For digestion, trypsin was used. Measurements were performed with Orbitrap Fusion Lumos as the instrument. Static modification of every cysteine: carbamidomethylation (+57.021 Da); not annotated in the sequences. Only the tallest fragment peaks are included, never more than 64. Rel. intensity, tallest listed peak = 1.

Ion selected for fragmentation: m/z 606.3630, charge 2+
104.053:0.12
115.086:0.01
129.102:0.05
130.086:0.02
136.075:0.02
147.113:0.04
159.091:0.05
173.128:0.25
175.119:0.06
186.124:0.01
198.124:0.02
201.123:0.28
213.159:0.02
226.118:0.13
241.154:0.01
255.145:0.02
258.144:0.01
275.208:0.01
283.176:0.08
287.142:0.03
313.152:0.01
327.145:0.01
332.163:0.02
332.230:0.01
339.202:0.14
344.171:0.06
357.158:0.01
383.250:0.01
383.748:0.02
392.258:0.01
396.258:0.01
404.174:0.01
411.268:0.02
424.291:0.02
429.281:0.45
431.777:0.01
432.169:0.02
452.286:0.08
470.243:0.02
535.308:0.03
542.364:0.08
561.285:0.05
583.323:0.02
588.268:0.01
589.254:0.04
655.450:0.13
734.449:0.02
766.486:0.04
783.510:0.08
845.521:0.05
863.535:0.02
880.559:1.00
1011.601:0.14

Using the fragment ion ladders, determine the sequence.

A neutral mass of 1210.711 Da follows from the precursor at m/z 606.3630 with charge 2+.

The y ions, taken from the C-terminus, build up from water plus a proton (19.018):
y1 147.113: +128.095 = K
y2 275.208: +128.095 = K
y3 332.230: +57.022 = G
y4 429.281: +97.051 = P
y5 542.364: +113.083 = L/I
y6 655.450: +113.086 = L/I
y7 783.510: +128.060 = Q
y8 880.559: +97.049 = P
y9 1011.601: +131.042 = M
How far from the last y ion to MH+? 200.12 = a gap that could be L/I + S, or T + V

b ions in order from the N-terminus, measured from a proton (1.007):
b2 201.123: +200.116 = a gap that could be L/I + S, or T + V
b3 332.163: +131.040 = M

Sequence with mass gaps: <gap 200.116>MPQLLPGKK. Any L could be I.

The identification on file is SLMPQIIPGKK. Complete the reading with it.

200.116 Da is SL, whose residues add up to 200.116.
Its calculated mass is 1210.711 Da, and the precursor gives 1210.711.

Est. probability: 0.99
Fragment matches:
mz,ion
104.053,M immonium
129.102,y1-H2O
130.086,y1-NH3
147.113,y1
173.128,a2
186.124,GK internal
198.124,PQ-CO internal
201.123,b2
226.118,PQ internal
275.208,y2
283.176,PGK internal
332.163,b3
332.230,y3
339.202,PQI internal
357.158,MPQ internal
383.748,y7-NH3++
392.258,y7++
396.258,IPGK internal
411.268,y4-H2O
429.281,y4
452.286,PQII internal
470.243,LMPQ internal
542.364,y5
655.450,y6
766.486,y7-NH3
783.510,y7
863.535,y8-NH3
880.559,y8
1011.601,y9